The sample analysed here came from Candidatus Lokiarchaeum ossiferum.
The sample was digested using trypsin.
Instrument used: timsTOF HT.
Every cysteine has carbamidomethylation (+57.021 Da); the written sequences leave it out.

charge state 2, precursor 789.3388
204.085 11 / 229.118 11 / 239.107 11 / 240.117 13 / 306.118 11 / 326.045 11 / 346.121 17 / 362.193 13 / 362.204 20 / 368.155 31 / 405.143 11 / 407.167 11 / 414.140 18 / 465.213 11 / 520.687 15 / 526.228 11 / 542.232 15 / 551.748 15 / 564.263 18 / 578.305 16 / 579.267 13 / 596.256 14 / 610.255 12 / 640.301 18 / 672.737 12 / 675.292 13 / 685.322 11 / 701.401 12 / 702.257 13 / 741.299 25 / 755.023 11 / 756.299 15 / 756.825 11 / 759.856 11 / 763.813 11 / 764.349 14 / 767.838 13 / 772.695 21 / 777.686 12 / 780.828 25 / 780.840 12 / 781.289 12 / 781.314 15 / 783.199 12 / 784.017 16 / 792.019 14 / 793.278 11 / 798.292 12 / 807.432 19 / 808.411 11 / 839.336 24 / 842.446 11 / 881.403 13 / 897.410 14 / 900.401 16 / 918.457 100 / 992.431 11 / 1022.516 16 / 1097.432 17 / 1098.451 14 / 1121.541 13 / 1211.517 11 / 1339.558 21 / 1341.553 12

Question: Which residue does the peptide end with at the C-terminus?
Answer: Lysine (K).

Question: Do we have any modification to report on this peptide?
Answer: The answer is no.

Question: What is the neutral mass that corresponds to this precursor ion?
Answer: Mass (neutral) 1576.663 Da, computed as (m/z − 1.00728) × 2.

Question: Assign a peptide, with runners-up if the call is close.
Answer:
1) THEIDQDDFDSQK	0.99

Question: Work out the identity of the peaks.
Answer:
ion	m/z
y3	362.204
b3	368.155
b9-H2O++	542.232
b5	596.256
prec-NH3++	780.828
b7	839.336
y9	1097.432
y11	1339.558

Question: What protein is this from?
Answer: Zinc-ribbon domain-containing protein (NEF87_002746, A0ABY6HSR3), residues 279 to 291.

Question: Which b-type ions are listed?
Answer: b3, b5 and b7.

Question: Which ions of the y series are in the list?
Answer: y3, y9 and y11.